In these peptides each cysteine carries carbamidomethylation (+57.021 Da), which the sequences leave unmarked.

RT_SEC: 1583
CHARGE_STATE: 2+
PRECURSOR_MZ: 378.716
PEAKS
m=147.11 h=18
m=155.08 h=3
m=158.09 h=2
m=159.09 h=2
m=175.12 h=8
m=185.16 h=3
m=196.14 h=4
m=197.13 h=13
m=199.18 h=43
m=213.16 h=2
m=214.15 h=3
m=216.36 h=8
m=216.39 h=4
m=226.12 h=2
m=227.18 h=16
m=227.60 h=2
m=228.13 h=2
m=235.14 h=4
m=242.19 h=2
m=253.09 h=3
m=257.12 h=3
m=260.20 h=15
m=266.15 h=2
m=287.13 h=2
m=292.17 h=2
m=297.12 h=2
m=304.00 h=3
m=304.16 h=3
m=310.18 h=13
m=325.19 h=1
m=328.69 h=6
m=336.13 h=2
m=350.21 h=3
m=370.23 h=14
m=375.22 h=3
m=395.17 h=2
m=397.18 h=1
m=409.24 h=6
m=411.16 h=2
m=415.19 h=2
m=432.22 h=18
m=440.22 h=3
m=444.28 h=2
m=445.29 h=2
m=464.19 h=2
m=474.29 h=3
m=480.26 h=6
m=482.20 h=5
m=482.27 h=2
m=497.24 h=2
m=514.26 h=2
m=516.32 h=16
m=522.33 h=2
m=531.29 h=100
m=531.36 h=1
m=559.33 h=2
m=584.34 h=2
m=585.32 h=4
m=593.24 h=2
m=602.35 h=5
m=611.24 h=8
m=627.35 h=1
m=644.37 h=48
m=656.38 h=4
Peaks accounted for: {"y1": 147.11, "y2": 260.20, "y5": 602.35, "y5-17": 585.32, "y6(2+)": 350.21, "y4": 474.29, "y3": 375.22, "b2": 155.08, "b5": 497.24, "y2-18": 242.19, "y5-18": 584.34}
First choice: GPQVDIK - strong
PTMs: none; Chemical formula: C33H57N9O11; Intensity explained: 13%; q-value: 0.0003; Protein: AHNAK nucleoprotein (AHNAK, A0A3Q1NE82); Protein positions: 2070-2076; Protein's organism: Bos taurus; Observed mass: 755.417 Da; Residues whose order the peaks leave open: none
Likely interfering peptide: TDHGAEIVYK (3+), giving y2 310.18, y3 409.24, b4 411.16, b5 482.20, y4 522.33, b6 611.24

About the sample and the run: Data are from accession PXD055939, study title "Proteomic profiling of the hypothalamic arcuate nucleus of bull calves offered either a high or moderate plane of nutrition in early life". The origin of the sample is Bos taurus. Sample details: material: hypothalamic arcuate nucleus. Cleaved with trypsin. Tandem mass spectra were obtained on Q Exactive HF by means of HCD fragmentation.